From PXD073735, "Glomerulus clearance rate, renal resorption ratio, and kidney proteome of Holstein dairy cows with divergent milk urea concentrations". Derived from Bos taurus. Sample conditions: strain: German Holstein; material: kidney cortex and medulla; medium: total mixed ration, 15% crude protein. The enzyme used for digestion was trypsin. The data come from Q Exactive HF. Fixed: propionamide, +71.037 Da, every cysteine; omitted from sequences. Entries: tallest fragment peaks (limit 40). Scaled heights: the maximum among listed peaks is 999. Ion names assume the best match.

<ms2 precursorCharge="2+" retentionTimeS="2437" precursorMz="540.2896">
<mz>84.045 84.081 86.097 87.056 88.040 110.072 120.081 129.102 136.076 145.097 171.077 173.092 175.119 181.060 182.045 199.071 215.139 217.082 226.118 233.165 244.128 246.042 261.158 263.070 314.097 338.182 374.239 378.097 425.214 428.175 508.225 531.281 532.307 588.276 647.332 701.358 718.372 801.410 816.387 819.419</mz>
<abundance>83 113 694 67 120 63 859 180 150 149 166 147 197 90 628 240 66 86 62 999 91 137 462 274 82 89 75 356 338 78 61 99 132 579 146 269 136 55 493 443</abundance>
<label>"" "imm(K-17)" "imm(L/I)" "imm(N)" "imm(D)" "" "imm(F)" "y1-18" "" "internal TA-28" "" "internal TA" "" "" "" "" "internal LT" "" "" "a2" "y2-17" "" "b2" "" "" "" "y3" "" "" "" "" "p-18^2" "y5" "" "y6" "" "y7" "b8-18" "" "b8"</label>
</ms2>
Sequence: FLTADGTINK, probability 99%
Modified residues: none
Elemental formula: C48H78N12O16
Intensity explained: 53%
Backbone bonds with an ion: 6 of 9
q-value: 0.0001
From protein: Cytochrome P450 1A (CYP1A1, F1MM10)
Species: Bos taurus
Precursor neutral mass: 1078.565 Da
Order not shown by the fragments: F1-L2, G6-T7, N9-K10
Looks chimeric with: DM(+15.99)DLYSYR (2+, m/z 539.73): 175.119 y1 | 263.070 b2 | 338.182 y2 | 378.097 b3 | 425.214 y3 | 588.276 y4 | 701.358 y5 | 816.387 y6